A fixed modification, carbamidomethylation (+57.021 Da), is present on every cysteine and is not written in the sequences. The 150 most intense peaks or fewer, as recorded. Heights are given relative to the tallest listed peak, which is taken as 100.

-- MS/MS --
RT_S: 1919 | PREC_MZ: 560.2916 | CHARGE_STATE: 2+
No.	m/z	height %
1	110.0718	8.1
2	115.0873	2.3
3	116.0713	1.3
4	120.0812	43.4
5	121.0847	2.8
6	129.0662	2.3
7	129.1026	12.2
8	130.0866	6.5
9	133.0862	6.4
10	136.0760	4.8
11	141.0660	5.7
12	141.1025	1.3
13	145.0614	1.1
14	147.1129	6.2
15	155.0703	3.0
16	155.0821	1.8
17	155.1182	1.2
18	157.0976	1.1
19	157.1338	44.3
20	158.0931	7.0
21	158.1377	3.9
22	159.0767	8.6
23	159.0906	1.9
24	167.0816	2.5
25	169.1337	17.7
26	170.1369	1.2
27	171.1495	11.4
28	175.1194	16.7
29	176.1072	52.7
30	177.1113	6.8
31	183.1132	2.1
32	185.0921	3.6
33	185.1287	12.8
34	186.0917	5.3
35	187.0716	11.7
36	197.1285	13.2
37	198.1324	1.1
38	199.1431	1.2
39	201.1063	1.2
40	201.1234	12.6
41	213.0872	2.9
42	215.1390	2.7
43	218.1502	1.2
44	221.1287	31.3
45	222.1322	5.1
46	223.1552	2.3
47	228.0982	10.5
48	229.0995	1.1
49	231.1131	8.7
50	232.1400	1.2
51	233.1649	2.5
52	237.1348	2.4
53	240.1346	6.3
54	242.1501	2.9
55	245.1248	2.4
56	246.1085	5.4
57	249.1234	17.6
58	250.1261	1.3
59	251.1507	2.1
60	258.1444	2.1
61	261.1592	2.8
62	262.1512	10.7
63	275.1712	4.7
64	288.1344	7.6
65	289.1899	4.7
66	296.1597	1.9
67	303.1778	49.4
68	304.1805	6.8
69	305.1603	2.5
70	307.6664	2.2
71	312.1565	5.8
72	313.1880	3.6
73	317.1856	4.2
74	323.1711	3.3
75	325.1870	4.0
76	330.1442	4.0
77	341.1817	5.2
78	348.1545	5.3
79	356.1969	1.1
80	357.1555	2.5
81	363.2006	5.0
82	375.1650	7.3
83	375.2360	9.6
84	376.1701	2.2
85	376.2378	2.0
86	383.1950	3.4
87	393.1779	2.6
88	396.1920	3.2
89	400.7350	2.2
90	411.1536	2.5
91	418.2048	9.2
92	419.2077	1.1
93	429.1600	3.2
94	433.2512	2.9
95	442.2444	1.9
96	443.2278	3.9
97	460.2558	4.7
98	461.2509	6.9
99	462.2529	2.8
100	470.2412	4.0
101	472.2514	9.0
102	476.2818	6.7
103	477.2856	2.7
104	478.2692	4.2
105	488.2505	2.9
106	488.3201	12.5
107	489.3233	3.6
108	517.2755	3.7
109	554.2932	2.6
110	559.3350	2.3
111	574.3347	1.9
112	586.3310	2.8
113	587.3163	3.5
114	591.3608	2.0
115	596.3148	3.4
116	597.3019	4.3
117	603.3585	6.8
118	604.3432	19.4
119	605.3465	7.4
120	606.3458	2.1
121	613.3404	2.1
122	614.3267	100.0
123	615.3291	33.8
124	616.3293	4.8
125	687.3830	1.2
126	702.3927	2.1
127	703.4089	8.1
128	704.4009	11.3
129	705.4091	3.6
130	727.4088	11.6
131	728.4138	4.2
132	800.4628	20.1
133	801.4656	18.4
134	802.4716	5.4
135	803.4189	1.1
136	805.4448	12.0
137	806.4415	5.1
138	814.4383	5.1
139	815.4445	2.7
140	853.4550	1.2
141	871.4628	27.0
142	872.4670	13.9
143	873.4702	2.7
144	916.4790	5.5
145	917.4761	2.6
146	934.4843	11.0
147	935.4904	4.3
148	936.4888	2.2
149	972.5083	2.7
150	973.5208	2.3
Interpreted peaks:
y1: 175.1194
y2: 232.1400
y3: 303.1778
y4: 418.2048
y5: 517.2755
y6: 614.3267
y6^2+: 307.6664
y7: 727.4088
y8: 814.4383
y9: 871.4628
y10: 972.5083
b2: 249.1234
b4: 393.1779
y1-17: 158.0931
y6-17: 597.3019
y9-18: 853.4550
b2-18: 231.1131
b3-18: 288.1344
b4-18: 375.1650
b5-18: 488.2505
a2: 221.1287
internal-TGS-18: 228.0982
internal-GSL-18: 240.1346
internal-TGS: 246.1085
internal-GSL: 258.1444
internal-PVN[Deamidated]: 312.1565
internal-PVN[Deamidated]A: 383.1950
imm. F: 120.0812
imm. F isotope: 121.0847
a2 isotope: 222.1322
internal-TGS-18 isotope: 229.0995
b2 isotope: 250.1261
y3 isotope: 304.1805
b4-18 isotope: 376.1701
y4 isotope: 419.2077
y6 isotope: 615.3291
y6 2nd isotope: 616.3293
y7 isotope: 728.4138
y8 isotope: 815.4445
y9 isotope: 872.4670
y9 2nd isotope: 873.4702
Candidates: {"FTGSLPVN[Deamidated]AGR": "99%"}
Mods: deamidation on N8
Formula: C49H78N14O16
Protein: Homologous recombination OB-fold protein (HROB, Q8N3J3)
Position in protein: 31-41
Organism: Homo sapiens
Measured neutral mass: 1118.569 Da

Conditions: Sample organism: Homo sapiens. The proteins were cleaved with trypsin. Fragmentation = HCD.